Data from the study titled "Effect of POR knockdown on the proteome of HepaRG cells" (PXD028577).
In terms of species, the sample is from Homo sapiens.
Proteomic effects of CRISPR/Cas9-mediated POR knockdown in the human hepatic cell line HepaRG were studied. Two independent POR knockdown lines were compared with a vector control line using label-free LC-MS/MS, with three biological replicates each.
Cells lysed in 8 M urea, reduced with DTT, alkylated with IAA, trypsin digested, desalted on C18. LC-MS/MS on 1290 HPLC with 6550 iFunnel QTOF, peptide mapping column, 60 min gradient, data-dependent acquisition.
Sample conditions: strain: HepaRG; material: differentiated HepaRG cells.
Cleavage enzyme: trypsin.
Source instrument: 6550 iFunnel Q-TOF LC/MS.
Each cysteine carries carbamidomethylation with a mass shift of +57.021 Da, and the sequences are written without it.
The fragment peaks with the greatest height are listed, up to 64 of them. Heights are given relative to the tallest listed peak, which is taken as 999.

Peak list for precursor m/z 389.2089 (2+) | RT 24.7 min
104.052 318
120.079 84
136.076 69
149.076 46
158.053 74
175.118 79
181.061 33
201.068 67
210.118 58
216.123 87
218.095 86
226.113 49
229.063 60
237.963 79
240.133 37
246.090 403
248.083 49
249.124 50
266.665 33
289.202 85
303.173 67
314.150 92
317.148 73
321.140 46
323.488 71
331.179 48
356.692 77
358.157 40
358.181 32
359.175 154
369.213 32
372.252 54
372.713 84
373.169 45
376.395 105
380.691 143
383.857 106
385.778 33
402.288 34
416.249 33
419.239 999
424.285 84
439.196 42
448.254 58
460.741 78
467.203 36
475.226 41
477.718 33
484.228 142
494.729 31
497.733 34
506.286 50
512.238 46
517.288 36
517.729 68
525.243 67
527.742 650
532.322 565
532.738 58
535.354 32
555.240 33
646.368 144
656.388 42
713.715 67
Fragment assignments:
175.118 y1 +R
419.239 y3 +FP
646.368 y6 +GAV
359.175 b4
331.179 a4
380.691 p-NH3^2+
104.052 Imm-M
120.079 Imm-F
Likeliest peptide: MGAVFPR
Posterior probability: 70%
Also possible: none in contention
Measured neutral mass: 776.403 Da